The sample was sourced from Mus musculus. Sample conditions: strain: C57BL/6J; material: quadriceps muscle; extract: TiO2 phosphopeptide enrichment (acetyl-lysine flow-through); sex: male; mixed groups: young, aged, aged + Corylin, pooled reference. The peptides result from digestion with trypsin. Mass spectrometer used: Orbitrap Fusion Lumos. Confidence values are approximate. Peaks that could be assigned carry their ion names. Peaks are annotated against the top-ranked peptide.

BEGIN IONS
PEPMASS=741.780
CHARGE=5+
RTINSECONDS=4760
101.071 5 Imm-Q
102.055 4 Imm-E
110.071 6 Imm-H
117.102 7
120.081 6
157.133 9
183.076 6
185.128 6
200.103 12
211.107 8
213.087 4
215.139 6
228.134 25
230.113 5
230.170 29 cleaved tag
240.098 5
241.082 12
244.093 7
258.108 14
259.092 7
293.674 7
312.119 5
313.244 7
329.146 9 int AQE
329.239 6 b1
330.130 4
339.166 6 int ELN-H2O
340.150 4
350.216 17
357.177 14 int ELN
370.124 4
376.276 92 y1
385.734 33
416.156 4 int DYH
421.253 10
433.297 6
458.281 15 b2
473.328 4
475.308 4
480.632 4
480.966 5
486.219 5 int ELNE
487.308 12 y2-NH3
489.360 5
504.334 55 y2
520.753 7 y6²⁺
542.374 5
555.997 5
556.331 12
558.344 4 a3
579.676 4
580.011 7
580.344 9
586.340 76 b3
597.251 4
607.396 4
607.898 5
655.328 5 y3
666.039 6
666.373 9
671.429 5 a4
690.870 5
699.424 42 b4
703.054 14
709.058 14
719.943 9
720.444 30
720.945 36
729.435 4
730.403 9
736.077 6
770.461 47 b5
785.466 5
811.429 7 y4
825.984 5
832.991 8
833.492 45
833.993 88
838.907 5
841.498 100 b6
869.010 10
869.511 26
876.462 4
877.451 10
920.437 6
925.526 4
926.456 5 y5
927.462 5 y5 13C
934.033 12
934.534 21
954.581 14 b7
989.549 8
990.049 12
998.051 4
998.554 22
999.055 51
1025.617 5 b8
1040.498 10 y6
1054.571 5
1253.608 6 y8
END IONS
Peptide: [TMT6plex]-VEQIAAIAQELNELDYHDAVNVNDRC[Trioxidation]QK[TMT6plex]
Chance of being right: 0.90
Lower-ranked matches: none found
Monoisotopic mass: 3703.8517 Da
Explained intensity: 43%
Cleavages seen: 15 of 27
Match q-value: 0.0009
Organism: Mus musculus
Residues the ladder does not order: Q9-V20, N21-V22